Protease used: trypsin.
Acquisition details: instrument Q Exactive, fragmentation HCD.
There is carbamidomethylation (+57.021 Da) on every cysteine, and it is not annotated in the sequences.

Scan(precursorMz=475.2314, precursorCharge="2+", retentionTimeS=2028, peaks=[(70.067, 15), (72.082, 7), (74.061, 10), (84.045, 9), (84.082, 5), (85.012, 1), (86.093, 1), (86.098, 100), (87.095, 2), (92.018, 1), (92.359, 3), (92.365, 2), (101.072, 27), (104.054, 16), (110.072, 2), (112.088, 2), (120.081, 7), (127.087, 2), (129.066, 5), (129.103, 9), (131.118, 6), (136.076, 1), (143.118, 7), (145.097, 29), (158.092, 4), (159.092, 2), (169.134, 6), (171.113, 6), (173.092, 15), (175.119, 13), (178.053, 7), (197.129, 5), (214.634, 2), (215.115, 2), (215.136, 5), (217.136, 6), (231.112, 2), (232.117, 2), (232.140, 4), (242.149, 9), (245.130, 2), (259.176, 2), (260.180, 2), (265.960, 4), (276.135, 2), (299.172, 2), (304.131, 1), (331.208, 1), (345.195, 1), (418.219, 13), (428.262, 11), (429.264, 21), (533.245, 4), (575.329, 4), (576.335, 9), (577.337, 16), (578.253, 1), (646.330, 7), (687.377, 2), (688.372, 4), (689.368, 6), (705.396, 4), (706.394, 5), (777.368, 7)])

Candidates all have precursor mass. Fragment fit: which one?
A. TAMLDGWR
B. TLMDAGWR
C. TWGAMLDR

Option A, TAMLDGWR. Tally of matched b and y ions: 7 for A, 4 for B and 1 for C.

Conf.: firm
Peak annotations: 175.12 is y1 | 418.22 is y3 | 533.25 is y4 | 646.33 is y5 | 777.37 is y6 | 173.09 is b2 | 304.13 is b3 | 158.09 is y1-NH3 | 74.06 is a1 | 145.10 is a2 | 276.14 is a3 | 217.14 is ML-CO internal | 245.13 is ML internal | 86.10 is Imm-L/I | 104.05 is Imm-M | 112.09 is Imm-R-NH3 | 159.09 is Imm-W